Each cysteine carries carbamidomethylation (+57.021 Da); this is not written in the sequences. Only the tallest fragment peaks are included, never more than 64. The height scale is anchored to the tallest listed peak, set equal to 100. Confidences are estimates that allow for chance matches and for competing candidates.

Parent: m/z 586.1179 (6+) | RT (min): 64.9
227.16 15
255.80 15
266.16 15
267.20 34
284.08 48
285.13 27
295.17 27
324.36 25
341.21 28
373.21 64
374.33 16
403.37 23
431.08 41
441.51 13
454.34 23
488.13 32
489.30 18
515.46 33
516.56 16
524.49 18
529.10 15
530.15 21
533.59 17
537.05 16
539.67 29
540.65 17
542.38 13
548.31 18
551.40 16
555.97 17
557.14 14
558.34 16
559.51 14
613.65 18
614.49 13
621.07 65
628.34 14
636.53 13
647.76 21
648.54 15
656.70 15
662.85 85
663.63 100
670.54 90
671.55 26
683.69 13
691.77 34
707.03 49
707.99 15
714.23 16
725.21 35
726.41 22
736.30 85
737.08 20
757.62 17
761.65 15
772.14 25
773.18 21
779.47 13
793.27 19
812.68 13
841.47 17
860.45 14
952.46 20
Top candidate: no reliable match
Neutral mass: 3510.664 Da

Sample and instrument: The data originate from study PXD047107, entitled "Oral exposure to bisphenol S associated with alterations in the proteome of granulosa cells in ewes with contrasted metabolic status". The analysed material came from Ovis aries. Experimental condition: strain: Ile-de-France; material: granulosa cells from preovulatory follicles; fraction: gel band 2. Digestion: trypsin. Which instrument? LTQ Orbitrap Velos. Low-resolution MS/MS; allow 0.5 m/z on fragment masses.